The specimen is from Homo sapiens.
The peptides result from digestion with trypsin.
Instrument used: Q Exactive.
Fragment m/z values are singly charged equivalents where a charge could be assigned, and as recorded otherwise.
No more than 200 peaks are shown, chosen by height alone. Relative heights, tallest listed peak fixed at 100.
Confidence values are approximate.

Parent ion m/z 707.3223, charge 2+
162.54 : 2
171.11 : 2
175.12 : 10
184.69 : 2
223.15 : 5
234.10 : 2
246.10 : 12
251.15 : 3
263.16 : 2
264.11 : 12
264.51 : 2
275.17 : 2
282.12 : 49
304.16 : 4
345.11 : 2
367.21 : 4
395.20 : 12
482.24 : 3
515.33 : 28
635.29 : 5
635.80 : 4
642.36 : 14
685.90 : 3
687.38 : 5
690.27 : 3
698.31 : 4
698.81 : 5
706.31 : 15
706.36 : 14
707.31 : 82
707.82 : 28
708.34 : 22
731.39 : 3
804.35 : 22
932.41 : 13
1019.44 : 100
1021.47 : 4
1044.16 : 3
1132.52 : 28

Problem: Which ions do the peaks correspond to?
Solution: 175.12 -> y1, 304.16 -> y2, 804.35 -> y7, 932.41 -> y8, 1019.44 -> y9, 1132.52 -> y10, 635.29 -> y11^2+, 282.12 -> b3, 395.20 -> b4, 264.11 -> b3-H2O, 367.21 -> a4, 698.31 -> parent-H2O^2+, 698.81 -> parent-NH3^2+, 223.15 -> internal HI-CO, 251.15 -> internal HI

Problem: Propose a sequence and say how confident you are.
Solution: GSHISQGNEAEER (99%)

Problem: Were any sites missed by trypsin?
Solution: No site was missed.

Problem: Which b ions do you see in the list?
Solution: b3 and b4.

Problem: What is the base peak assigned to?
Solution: That's y9 at m/z 1019.44, in other words the last 9 residues (SQGNEAEER), charge 1+.

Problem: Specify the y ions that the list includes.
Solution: y1, y2, y7, y8, y9, y10 and y11.